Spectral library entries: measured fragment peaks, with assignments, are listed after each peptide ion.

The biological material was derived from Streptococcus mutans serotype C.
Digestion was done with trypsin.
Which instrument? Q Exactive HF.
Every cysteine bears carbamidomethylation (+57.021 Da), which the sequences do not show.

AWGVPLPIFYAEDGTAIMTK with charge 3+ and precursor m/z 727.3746
159.0914 (int. 27) = imm W;
173.0917 (int. 9) = int(TA);
175.0893 (int. 12);
183.1489 (int. 93) = int(PL-CO);
187.0864 (int. 49);
198.0871 (int. 39);
201.0863 (int. 8) = int(AE);
203.0845 (int. 11);
207.1126 (int. 10) = int(YA-CO);
211.1438 (int. 77) = int(PL);
230.1287 (int. 35) = a2;
235.1073 (int. 12) = int(YA);
248.1599 (int. 37) = y2;
254.1490 (int. 8) = int(GVP);
258.1230 (int. 83) = b2;
282.1806 (int. 8);
283.1429 (int. 26) = int(FY-CO);
308.1961 (int. 20) = int(PLP);
311.1373 (int. 11) = int(FY);
315.1443 (int. 100) = b3;
327.1286 (int. 7);
345.1383 (int. 8) = int(DGTA);
358.2115 (int. 36) = int(PIF);
361.1953 (int. 9) = y7^2+;
379.1996 (int. 53) = y3;
386.2177 (int. 41) = a4;
393.2856 (int. 11);
397.2555 (int. 9);
414.2131 (int. 24) = b4;
421.2794 (int. 27) = int(PLPI);
456.1680 (int. 9);
458.2248 (int. 7);
492.2826 (int. 28) = y4;
521.2761 (int. 12) = int(PIFY);
525.2808 (int. 8);
540.3544 (int. 9);
563.3218 (int. 20) = y5;
568.3486 (int. 15) = int(PLPIF);
592.3132 (int. 15) = int(PIFYA);
624.3496 (int. 40) = b6;
664.3701 (int. 11) = y6;
703.3987 (int. 8) = b7-H2O;
721.3905 (int. 58);
723.3872 (int. 7);
731.4145 (int. 11) = int(PLPIFY);
740.3898 (int. 7);
778.8907 (int. 7) = y14^2+;
779.3862 (int. 7) = y14^2+ 13C;
802.4553 (int. 7);
818.4031 (int. 10) = y8-H2O;
834.4885 (int. 21) = b8;
836.4124 (int. 53) = y8;
910.4974 (int. 24);
947.4481 (int. 16) = y9-H2O;
965.4578 (int. 52) = y9;
981.5500 (int. 15) = b9;
1018.4852 (int. 10) = y10-H2O;
1021.5074 (int. 8);
1036.4956 (int. 66) = y10;
1039.5449 (int. 12);
1181.5394 (int. 7) = y11-H2O;
1199.5608 (int. 39) = y11;
1346.6274 (int. 40) = y12;
1556.7712 (int. 17) = y14
Confidence in the match: 99%

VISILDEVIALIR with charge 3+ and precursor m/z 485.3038
126.8676 (int. 7);
157.1328 (int. 9) = int(IA-CO);
173.1285 (int. 32) = int(IS-CO);
175.1185 (int. 12) = y1;
185.1285 (int. 8) = int(IA);
185.1648 (int. 37) = a2;
201.1233 (int. 27) = int(IS);
213.1600 (int. 11) = b2;
271.1745 (int. 11) = y2-NH3;
282.1806 (int. 7) = b3-H2O;
303.6455 (int. 19);
344.1479 (int. 8);
358.1615 (int. 9) = int(LDE);
401.2878 (int. 36) = y3;
429.2351 (int. 12) = int(SILD);
472.3238 (int. 100) = y4;
585.4066 (int. 97) = y5;
639.3284 (int. 8);
684.4781 (int. 11) = y6;
813.5162 (int. 9) = y7;
928.5393 (int. 9) = y8
Confidence in the match: 99%

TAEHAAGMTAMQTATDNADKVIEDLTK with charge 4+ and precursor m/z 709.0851
212.1040 (int. 5);
213.0869 (int. 16);
231.0979 (int. 5);
248.1603 (int. 10) = y2;
260.1065 (int. 5) = int(AGM);
260.1973 (int. 10);
267.1150 (int. 12);
272.1610 (int. 8);
284.1236 (int. 8) = b3-H2O;
300.1557 (int. 11);
302.1350 (int. 7) = b3;
325.1848 (int. 9);
326.1707 (int. 6);
341.1441 (int. 6);
343.1960 (int. 8) = int(DKV);
355.1977 (int. 7);
358.1599 (int. 6) = int(IED);
361.2457 (int. 7) = y3;
383.1922 (int. 16);
401.2035 (int. 11);
426.2349 (int. 9);
426.6877 (int. 8) = b9-H2O^2+;
440.2099 (int. 7);
444.2445 (int. 8);
454.2285 (int. 28);
472.2369 (int. 12);
476.2715 (int. 5) = y4;
504.2672 (int. 18);
510.2308 (int. 6) = b5;
553.2965 (int. 9);
571.3062 (int. 7);
581.2671 (int. 9) = b6;
595.8309 (int. 9);
603.3337 (int. 15);
605.3136 (int. 6) = y5;
638.2869 (int. 9) = b7;
674.3716 (int. 25);
700.3624 (int. 6);
718.3994 (int. 12) = y6;
731.3715 (int. 6) = y13^2+;
731.8748 (int. 8) = y13^2+ 13C;
766.8940 (int. 11) = y14^2+;
769.3300 (int. 12) = b8;
775.4184 (int. 51);
817.4315 (int. 19);
817.9200 (int. 13);
828.4418 (int. 8);
846.4560 (int. 100);
852.3621 (int. 14) = b9-H2O;
864.4301 (int. 6);
870.3769 (int. 8) = b9;
872.9354 (int. 13) = y16-NH3^2+;
873.4501 (int. 7);
874.5161 (int. 6);
923.4001 (int. 19) = b10-H2O;
927.5052 (int. 5);
941.4144 (int. 18) = b10;
945.5246 (int. 92);
987.5898 (int. 7);
1016.5624 (int. 35);
1117.6080 (int. 39);
1190.6506 (int. 7);
1228.6305 (int. 8);
1246.6530 (int. 18)
Confidence in the match: 90%